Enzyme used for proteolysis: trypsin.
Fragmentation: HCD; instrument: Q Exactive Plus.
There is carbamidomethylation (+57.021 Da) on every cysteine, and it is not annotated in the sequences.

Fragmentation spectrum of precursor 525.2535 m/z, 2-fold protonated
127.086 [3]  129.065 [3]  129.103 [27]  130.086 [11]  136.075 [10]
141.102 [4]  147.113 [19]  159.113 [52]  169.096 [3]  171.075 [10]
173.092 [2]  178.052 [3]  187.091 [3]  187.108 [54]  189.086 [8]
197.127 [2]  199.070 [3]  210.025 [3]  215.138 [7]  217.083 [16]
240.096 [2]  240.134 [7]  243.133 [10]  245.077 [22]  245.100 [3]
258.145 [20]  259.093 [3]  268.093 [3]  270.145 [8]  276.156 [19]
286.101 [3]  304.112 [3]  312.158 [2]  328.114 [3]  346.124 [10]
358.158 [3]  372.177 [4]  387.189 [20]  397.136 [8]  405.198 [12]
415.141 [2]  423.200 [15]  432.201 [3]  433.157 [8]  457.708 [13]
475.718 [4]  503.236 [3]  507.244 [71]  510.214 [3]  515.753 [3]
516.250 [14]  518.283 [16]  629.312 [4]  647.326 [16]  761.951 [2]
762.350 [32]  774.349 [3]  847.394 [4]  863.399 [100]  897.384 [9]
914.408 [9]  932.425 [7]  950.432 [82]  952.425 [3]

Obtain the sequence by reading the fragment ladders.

The uncharged mass of the precursor at m/z 525.2535 (2+) is 1048.492 Da.

In the y series, reading runs from the C-terminus and begins at water plus a proton (19.018):
y1 147.113: +128.095 = K
y2 276.156: +129.043 = E
y3 405.198: +129.042 = E
y4 518.283: +113.085 = L/I
y5 647.326: +129.043 = E
y6 762.350: +115.024 = D
y7 863.399: +101.049 = T
y8 950.432: +87.033 = S
Delta (MH+ - last y): 99.07 = V

Reading the b ions from the N-terminus, with a proton (1.007) as the start:
b2 187.108: +186.101 = tentatively S + V, order unknown
b ion 774.349: +587.241 = residues not identified by this step
From the last b ion to the whole peptide (MH+ - H2O): 257.14 = tentatively E + K, or R + T, order unknown

The match is the peptide VSTDELEEK. Its calculated mass is 1048.492 Da. The masses do not tell L from I, so that choice is not read from the ladders.

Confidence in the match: firm, 99%
Ions assigned: {"y(1)+": 147.11, "y(2)+": 276.16, "y(3)+": 405.20, "y(4)+": 518.28, "y(5)+": 647.33, "y(6)+": 762.35, "y(7)+": 863.40, "y(7)++": 432.20, "y(8)+": 950.43, "y(8)++": 475.72, "b(2)+": 187.11, "b(7)+": 774.35, "y(1)-H2O+": 129.10, "y(1)-NH3+": 130.09, "y(2)-H2O+": 258.15, "y(3)-H2O+": 387.19, "y(5)-H2O+": 629.31, "y(7)-H2O++": 423.20, "y(8)-H2O+": 932.43, "b(2)-H2O+": 169.10, "b(3)-H2O+": 270.15, "a(2)+": 159.11, "p-H2O++": 516.25, "internal ST-H2O": 171.08, "internal ST": 189.09, "internal TD-H2O": 199.07, "internal EL-CO": 215.14, "internal TD": 217.08, "internal EL": 243.13, "internal DE": 245.08, "internal EE": 259.09, "internal STD-H2O": 286.10, "internal STD": 304.11, "internal TDE-H2O": 328.11, "internal TDE": 346.12, "internal DEL": 358.16, "internal ELE": 372.18, "internal STDE": 433.16}